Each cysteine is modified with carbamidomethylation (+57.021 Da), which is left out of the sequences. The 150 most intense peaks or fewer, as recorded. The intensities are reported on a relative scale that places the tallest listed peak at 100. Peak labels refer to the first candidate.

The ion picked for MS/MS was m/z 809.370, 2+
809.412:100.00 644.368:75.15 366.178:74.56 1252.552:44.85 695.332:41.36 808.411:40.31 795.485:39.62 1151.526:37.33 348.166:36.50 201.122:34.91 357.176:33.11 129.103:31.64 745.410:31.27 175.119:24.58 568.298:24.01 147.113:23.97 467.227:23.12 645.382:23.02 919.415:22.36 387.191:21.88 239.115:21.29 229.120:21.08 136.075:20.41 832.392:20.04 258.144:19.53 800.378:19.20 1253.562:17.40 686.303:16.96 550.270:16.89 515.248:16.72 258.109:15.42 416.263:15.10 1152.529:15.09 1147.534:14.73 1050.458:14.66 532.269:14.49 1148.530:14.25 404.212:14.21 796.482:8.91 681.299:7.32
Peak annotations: 366.178 b3+, 1252.552 y10+, 695.332 y5+, 1151.526 y9+, 348.166 b3-H2O+, 201.122 a2+, 129.103 y1-H2O+, 147.113 y1+, 467.227 b4+, 919.415 y7+, 387.191 y3-NH3+, 239.115 int. HT, 229.120 b2+, 136.075 immonium Y, 832.392 y6+, 258.144 y2-H2O+, 800.378 prec-H2O++, 1253.562 y10+ M+1, 686.303 y11-H2O++, 550.270 b5-H2O+, 515.248 y4-NH3+, 258.109 int. QE, 1152.529 y9+ M+1, 1050.458 y8+, 532.269 y4+, 404.212 y3+, 681.299 b6-H2O+
Candidate: DLHTTMSHYQQEK (secure)
Modifications: none
Formula: C68H104N20O24S
Intensity explained: 60%
Bonds covered: 10 of 12
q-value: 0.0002
From protein: Myomesin-1 (Myom1, A0A8I6GBP8)
Position in protein: 21-33
Species: Rattus norvegicus
Neutral mass: 1616.725 Da
Residues the ladder does not order: D1-L2, Q11-E12

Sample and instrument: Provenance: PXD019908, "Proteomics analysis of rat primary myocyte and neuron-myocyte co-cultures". Sample source (organism): Rattus norvegicus. The study asks how sympathetic neurons affect cardiomyocyte network dynamics and conduction, using neonatal rat cardiomyocyte monocultures and sympathetic stellate neuron–cardiomyocyte co-cultures. Label-free proteomics compared co-cultures with myocyte monocultures. Only the co-culture runs are in this set. Digest: trypsin. Acquisition instrument: Q Exactive.